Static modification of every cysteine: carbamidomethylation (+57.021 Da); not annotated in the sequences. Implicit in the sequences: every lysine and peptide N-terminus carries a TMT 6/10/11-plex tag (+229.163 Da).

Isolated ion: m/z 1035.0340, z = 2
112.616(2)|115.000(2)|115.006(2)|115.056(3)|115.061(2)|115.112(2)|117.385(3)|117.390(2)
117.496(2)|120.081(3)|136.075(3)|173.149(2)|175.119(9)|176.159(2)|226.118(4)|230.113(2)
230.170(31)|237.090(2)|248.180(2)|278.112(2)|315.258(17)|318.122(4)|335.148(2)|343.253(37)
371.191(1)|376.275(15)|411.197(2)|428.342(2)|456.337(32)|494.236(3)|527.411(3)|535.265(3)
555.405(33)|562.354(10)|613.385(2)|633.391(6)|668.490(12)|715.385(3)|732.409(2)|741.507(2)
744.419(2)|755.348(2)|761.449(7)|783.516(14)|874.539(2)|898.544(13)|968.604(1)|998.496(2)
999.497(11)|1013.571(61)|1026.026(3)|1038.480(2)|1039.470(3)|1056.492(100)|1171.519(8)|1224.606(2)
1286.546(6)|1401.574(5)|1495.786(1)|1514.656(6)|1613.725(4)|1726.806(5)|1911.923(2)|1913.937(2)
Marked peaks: {"175.119": "y1", "335.148": "y2", "535.265": "y4", "755.348": "y6", "1056.492": "y9", "1171.519": "y10", "1286.546": "y11", "1401.574": "y12", "1514.656": "y13", "1613.725": "y14", "1726.806": "y15", "343.253": "b1", "456.337": "b2", "555.405": "b3", "668.490": "b4", "783.516": "b5", "898.544": "b6", "1013.571": "b7", "318.122": "y2-NH3", "1038.480": "y9-H2O", "1039.470": "y9-NH3", "315.258": "a1", "428.342": "a2", "527.411": "a3", "1026.026": "precursor-H2O(2+)", "120.081": "imm. F", "136.075": "imm. Y", "230.170": "whole tag"}
Sequence: ILVIDDDPGFGYSLCR (confident)
Chemical formula: C90[13C]4H146N21[15N]O28S; Calculated monoisotopic mass: 2068.0502 Da; Precursor neutral mass: 2068.053 Da; Residues the ladder does not order: P8-F10, G11-Y12, S13-L14

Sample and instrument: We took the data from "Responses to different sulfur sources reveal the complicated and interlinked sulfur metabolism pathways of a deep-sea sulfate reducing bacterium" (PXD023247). The biological material was derived from Oceanidesulfovibrio marinus. Peptides were produced with trypsin as the protease. Instrument: Q Exactive Plus (fragmentation by HCD).